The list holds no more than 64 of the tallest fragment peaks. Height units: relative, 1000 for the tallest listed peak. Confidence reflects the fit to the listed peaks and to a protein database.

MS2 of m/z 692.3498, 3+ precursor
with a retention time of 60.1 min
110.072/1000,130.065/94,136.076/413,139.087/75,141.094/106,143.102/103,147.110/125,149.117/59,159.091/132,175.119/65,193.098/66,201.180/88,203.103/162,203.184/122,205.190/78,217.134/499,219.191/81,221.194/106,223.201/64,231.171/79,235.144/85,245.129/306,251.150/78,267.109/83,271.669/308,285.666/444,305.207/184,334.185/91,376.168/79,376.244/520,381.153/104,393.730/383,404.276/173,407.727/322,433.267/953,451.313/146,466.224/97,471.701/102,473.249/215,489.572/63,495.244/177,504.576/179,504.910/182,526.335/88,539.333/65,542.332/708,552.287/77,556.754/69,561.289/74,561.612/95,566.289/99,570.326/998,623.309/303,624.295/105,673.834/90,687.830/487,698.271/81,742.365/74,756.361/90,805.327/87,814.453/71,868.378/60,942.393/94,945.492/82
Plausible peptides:
1. [+304.2054]-AGHPFMWNEHLGYVL, probability 0.99
PTMs: an iTRAQ 8-plex tag on the N-terminus
Precursor error: -6.1 ppm
Share of listed intensity explained: 64%
Backbone bonds with an ion: 10 of 14
Specificity: one end was not made by the enzyme
Peak identities:
110.072: imm. H
136.076: imm. Y
159.091: imm. W
217.134: int(PF-CO)
231.171: y2
245.129: int(PF)
251.150: int(HL)
267.109: int(EH)
285.666: b3++
376.168: int(PFM)
376.244: b1
381.153: int(NEH)
407.727: b5++
433.267: b2
473.249: b6++
542.332: a3
566.289: b7++
570.326: b3
623.309: b8++
687.830: b9++
756.361: b10++
805.327: int(PFMWNE)
814.453: b5
945.492: b6

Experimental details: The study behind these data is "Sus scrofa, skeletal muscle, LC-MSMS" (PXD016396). Biological source: Sus scrofa domesticus. Sample conditions: run type: fraction series; strain: Duroc x Landrace x Large White crossbred; material: longissimus dorsi skeletal muscle; multiplexed diets: control (1.31% lysine), lysine deficiency (0.83% lysine), lysine rescue, pooled reference; fraction: 8. The digestion used trypsin. Instrument: Orbitrap Fusion (fragmentation by HCD).